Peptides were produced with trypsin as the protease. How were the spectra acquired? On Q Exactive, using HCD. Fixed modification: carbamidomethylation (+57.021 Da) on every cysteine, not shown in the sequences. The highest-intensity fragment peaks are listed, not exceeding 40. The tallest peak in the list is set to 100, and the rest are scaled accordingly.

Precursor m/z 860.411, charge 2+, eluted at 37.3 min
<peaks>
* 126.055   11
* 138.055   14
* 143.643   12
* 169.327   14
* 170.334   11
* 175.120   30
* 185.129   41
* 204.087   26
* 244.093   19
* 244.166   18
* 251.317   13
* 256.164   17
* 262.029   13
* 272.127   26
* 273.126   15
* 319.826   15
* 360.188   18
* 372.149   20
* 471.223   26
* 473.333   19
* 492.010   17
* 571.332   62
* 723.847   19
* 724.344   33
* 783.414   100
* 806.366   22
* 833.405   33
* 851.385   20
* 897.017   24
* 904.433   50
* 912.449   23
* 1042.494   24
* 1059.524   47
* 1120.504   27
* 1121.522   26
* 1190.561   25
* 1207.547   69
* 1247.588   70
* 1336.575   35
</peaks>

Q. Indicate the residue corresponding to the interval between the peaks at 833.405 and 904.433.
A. Gap of 71.028 observed, consistent with residue mass 71.037 for alanine (A).

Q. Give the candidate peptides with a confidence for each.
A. LAAQESSEAEDVTVDR [99%]

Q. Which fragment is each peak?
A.
175.12 y1
185.13 b2
256.16 b3
833.41 y7
851.39 precursor-H2O++
904.43 y8
1120.50 y10
1207.55 y11
1336.58 y12